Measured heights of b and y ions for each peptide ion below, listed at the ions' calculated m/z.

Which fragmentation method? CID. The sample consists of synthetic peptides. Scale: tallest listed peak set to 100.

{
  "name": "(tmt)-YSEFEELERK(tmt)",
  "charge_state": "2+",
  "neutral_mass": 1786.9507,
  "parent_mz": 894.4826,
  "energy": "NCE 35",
  "peakList": {"376.2757": [57, "y1"],"393.2336": [22, "b1"],"452.2767": [6, "y5²⁺"],"480.2656": [13, "b2"],"516.7980": [2, "y6²⁺"],"532.3768": [47, "y2"],"590.3322": [15, "y7²⁺"],"609.3082": [42, "b3"],"654.8535": [4, "y8²⁺"],"661.4194": [9, "y3"],"698.3695": [8, "y9²⁺"],"706.8484": [19, "b9²⁺"],"756.3766": [22, "b4"],"774.5035": [42, "y4"],"885.4192": [100, "b5"],"903.5461": [26, "y5"],"1014.4617": [44, "b6"],"1032.5887": [14, "y6"],"1127.5458": [18, "b7"],"1179.6571": [42, "y7"],"1256.5884": [46, "b8"],"1308.6997": [10, "y8"],"1395.7317": [34, "y9"],"1412.6896": [25, "b9"]}
}

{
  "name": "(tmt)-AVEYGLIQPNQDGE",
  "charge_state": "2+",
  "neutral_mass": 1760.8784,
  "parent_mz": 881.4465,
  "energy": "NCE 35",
  "peakList": {"400.2757": [2, "b2"],"529.3184": [3, "b3"],"562.2103": [1, "y5"],"659.2631": [84, "y6"],"692.3817": [4, "b4"],"749.4031": [1, "b5"],"787.3217": [57, "y7"],"862.4872": [8, "b6"],"900.4058": [5, "y8"],"975.5712": [67, "b7"],"1013.4898": [1, "y9"],"1070.5112": [5, "y10"],"1103.6299": [100, "b8"],"1233.5746": [4, "y11"],"1314.7255": [2, "b10"],"1362.6172": [2, "y12"],"1442.7841": [1, "b11"]}
}

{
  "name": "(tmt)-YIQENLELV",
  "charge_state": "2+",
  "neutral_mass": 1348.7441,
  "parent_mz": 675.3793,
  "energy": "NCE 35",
  "peakList": {"231.1703": [17, "y2"],"360.2129": [7, "y3"],"473.2970": [7, "y4"],"506.3176": [7, "b2"],"587.3399": [10, "y5"],"634.3762": [10, "b3"],"763.4188": [10, "b4"],"844.4411": [3, "y7"],"877.4617": [10, "b5"],"990.5458": [24, "b6"],"1119.5884": [100, "b7"]}
}

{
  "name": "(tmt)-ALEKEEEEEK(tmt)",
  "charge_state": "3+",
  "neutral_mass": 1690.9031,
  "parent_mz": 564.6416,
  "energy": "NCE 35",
  "peakList": {"301.2073": [8, "b1"],"317.6841": [3, "y3²⁺"],"336.2181": [2, "b4²⁺"],"376.2757": [90, "y1"],"400.7394": [19, "b5²⁺"],"414.2914": [22, "b2"],"446.7267": [4, "y5²⁺"],"465.2607": [26, "b6²⁺"],"505.3183": [58, "y2"],"529.7820": [18, "b7²⁺"],"543.3340": [100, "b3"],"575.2955": [5, "y7²⁺"],"594.3033": [19, "b8²⁺"],"634.3609": [59, "y3"],"639.8168": [1, "y8²⁺"],"658.8246": [8, "b9²⁺"],"671.4290": [22, "b4"],"696.3588": [6, "y9²⁺"],"763.4035": [35, "y4"],"800.4716": [11, "b5"],"892.4461": [12, "y5"],"929.5141": [3, "b6"],"1021.4887": [2, "y6"],"1058.5568": [1, "b7"]}
}

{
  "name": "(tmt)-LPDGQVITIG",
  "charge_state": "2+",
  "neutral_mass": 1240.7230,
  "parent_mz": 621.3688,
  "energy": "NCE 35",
  "peakList": {"290.1711": [33, "y3"],"612.3555": [67, "b4"],"952.5665": [100, "b7"],"1053.6141": [33, "b8"]}
}